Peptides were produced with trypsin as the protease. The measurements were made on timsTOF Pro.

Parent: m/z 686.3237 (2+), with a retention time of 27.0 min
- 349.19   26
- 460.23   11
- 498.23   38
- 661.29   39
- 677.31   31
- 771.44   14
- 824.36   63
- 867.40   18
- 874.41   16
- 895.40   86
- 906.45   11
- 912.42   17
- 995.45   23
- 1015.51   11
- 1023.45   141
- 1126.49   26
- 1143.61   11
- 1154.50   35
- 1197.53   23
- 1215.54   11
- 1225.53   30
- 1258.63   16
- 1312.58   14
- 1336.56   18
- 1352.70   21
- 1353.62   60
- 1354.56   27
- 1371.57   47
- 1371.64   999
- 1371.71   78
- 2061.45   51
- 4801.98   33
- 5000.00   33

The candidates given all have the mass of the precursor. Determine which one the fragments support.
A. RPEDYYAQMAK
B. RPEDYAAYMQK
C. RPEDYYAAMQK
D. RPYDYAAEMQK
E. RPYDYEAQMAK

Candidate A: RPEDYYAQMAK. Matches among the b and y ions: 10 for A, 5 for B, 7 for C, 2 for D and 7 for E.

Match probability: 0.99
Assigned peaks:
  349.19 y3
  460.23 y4-NH3
  498.23 b4
  661.29 b5
  677.31 prec-H2O^2+
  824.36 b6
  867.40 a7
  874.41 y7
  895.40 b7
  995.45 a8
  1023.45 b8
  1126.49 a9
  1154.50 b9
  1197.53 y10-H2O
  1215.54 y10
  1225.53 b10
  1371.64 prec